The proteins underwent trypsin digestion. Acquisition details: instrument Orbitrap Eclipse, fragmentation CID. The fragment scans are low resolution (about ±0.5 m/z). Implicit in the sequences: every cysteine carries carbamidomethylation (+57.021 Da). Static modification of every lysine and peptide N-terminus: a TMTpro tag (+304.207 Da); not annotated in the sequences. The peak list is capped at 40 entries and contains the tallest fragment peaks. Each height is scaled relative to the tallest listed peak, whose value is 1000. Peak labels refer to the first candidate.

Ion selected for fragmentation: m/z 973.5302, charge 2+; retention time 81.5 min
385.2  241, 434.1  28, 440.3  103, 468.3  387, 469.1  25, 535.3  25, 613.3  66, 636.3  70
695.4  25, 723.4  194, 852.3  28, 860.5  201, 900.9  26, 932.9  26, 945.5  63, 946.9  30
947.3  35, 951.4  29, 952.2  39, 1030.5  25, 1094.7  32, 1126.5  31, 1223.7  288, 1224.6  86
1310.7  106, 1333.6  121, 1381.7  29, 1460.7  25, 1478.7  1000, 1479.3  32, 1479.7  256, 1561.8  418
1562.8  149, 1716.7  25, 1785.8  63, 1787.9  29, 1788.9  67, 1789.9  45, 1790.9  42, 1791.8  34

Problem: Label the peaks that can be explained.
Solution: 385.2 is y3, 613.3 is y5, 1126.5 is y10, 1223.7 is y11, 1310.7 is y12, 1381.7 is y13, 1478.7 is y14, 468.3 is b1, 636.3 is b3, 723.4 is b4, 1030.5 is b7, 1333.6 is b10, 1561.8 is b12, 1460.7 is y14-H2O, 440.3 is a1, 695.4 is a4, 469.1 is b1 isotope, 1224.6 is y11 isotope, 1562.8 is b12 isotope

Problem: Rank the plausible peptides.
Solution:
1. YPASPPITSDLDPLR 99%